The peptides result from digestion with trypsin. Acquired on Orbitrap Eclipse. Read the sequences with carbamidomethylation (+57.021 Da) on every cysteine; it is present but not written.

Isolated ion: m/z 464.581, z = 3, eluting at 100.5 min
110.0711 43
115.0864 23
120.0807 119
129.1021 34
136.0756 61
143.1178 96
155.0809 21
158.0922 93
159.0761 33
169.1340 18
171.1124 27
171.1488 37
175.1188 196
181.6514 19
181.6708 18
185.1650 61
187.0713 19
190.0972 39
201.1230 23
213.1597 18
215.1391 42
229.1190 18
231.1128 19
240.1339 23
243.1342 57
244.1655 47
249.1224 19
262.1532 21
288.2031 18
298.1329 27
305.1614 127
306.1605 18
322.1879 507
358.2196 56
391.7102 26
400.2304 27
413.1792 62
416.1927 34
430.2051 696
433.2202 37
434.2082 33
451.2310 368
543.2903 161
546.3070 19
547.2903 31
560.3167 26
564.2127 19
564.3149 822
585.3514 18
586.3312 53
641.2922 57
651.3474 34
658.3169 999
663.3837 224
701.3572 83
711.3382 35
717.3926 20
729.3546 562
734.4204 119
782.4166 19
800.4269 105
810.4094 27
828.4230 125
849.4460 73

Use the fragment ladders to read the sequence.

The neutral mass is 1390.721 Da for the 3+ precursor at m/z 464.581.

y series read C-terminus first; origin at water plus a proton (19.018):
y1 175.1188: +156.1010 = R
y2 322.1879: +147.0691 = F
y3 451.2310: +129.0431 = E
y4 564.3149: +113.0839 = L/I
y5 663.3837: +99.0688 = V
y6 734.4204: +71.0367 = A
y7 849.4460: +115.0256 = D
MH+ - last y ion: 542.28 = a gap of unknown composition

For the b series, read from the N-terminus and start from a proton (1.007):
b? 430.2051: +429.1978 = a gap of unknown composition
b? 543.2903: +113.0852 = L/I
b? 658.3169: +115.0266 = D
b? 729.3546: +71.0377 = A
b? 828.4230: +99.0684 = V

Sequence with mass gaps: <429.1978>LDAVLEFR. L = Leu or Ile.

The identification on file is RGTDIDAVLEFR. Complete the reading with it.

- RGTD: calculated 429.197, observed 429.1978
Its calculated mass is 1390.720 Da, and the precursor gives 1390.721.

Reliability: 99%
Explained peaks:
120.08 → F immonium
143.12 → int. AV-CO
158.09 → b3++
159.08 → int. GT
171.11 → int. AV
175.12 → y1
185.17 → int. VL-CO
187.07 → int. DA
201.12 → int. DI-CO
213.16 → int. VL
215.14 → int. LE-CO
229.12 → int. DI
243.13 → int. LE
305.16 → y2-NH3
322.19 → y2
413.18 → b4-NH3
430.21 → b4
433.22 → y3-H2O
434.21 → y3-NH3
451.23 → y3
543.29 → b5
546.31 → y4-H2O
547.29 → y4-NH3
564.31 → y4
641.29 → b6-NH3
658.32 → b6
663.38 → y5
701.36 → a7
711.34 → b7-H2O
717.39 → y6-NH3
729.35 → b7
734.42 → y6
800.43 → a8
810.41 → b8-H2O
828.42 → b8
849.45 → y7